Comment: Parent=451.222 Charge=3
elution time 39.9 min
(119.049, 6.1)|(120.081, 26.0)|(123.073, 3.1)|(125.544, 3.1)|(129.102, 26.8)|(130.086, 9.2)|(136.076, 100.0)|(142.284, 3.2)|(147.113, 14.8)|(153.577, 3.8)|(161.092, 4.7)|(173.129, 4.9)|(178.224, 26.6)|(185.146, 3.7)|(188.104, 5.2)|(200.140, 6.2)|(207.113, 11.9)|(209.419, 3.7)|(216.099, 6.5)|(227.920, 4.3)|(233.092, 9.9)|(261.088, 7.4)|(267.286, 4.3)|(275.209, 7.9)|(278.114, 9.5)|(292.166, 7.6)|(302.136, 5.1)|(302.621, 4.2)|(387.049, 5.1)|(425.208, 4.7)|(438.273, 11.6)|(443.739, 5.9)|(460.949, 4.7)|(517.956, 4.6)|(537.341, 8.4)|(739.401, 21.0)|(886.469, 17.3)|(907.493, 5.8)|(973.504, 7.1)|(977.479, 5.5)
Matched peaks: 147.113: y1 | 275.209: y2 | 438.273: y3 | 537.341: y4 | 739.401: y6 | 886.469: y7 | 443.739: y7^2 | 973.504: y8 | 278.114: b2 | 129.102: y1-18 | 130.086: y1-17 | 261.088: b2-17 | 188.104: internal NT-28 | 216.099: internal NT | 292.166: internal YK | 302.136: internal SDV | 120.081: imm. F | 136.076: imm. Y
Possible identities:
* YNTSFSDVYKK (almost certain)
Mods: none; Chemical formula: C62H90N14O20; Calculated mass: 1350.6456 Da; Explained intensity: 69%; Cleavages seen: 8 of 10; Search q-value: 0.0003; From protein: FACT complex subunit (PBANKA_1232200, A0A509ANT9); Residues: 320-330

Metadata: Taxonomy: Plasmodium berghei ANKA. The sample: strain: ANKA. The digestion used trypsin. MS instrument: Orbitrap Fusion Lumos.